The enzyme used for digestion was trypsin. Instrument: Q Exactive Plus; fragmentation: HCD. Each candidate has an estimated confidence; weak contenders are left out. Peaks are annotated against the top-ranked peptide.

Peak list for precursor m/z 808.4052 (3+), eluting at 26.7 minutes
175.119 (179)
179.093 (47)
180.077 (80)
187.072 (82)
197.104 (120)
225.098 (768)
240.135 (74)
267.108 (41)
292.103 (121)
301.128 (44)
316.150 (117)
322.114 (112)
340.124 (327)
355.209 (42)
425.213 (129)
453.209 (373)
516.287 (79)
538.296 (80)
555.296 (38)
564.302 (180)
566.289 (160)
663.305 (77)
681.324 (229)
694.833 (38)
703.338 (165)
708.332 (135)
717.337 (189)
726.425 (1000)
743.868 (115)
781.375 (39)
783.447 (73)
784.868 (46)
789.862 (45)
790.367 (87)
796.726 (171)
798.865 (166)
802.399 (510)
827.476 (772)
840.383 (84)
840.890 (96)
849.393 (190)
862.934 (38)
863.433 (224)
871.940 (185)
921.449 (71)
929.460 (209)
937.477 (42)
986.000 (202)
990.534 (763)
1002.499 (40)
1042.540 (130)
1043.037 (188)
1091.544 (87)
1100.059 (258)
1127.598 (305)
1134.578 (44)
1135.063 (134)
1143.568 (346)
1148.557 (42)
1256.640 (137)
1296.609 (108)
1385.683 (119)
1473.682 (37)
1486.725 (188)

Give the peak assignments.
* 175.119 = y1
* 516.287 = y4
* 726.425 = y6
* 827.476 = y7
* 990.534 = y8
* 1127.598 = y9
* 564.302 = y9^2+
* 1256.640 = y10
* 1385.683 = y11
* 1486.725 = y12
* 743.868 = y12^2+
* 871.940 = y14^2+
* 929.460 = y15^2+
* 986.000 = y16^2+
* 1042.540 = y17^2+
* 1100.059 = y18^2+
* 1143.568 = y19^2+
* 225.098 = b2
* 340.124 = b3
* 453.209 = b4
* 566.289 = b5
* 681.324 = b6
* 937.477 = b8
* 1296.609 = b11
* 717.337 = b12^2+
* 798.865 = b13^2+
* 849.393 = b14^2+
* 355.209 = y6-NH3^2+
* 555.296 = y9-H2O^2+
* 862.934 = y14-H2O^2+
* 863.433 = y14-NH3^2+
* 1091.544 = y18-NH3^2+
* 1134.578 = y19-H2O^2+
* 1135.063 = y19-NH3^2+
* 322.114 = b3-H2O
* 663.305 = b6-H2O
* 708.332 = b12-H2O^2+
* 789.862 = b13-H2O^2+
* 840.383 = b14-H2O^2+
* 840.890 = b14-NH3^2+
* 197.104 = a2
* 425.213 = a4
* 538.296 = a5
* 802.399 = p-H2O^3+
* 267.108 = int(EH)
* 301.128 = int(HY)
* 316.150 = int(SDI)
* 1043.037 = y17^2+ iso1

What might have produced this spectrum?
1. HSDIIDQKTEEHYTPLNNIR, probability 0.99

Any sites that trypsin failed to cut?
Yes; the enzyme missed 1, after K8.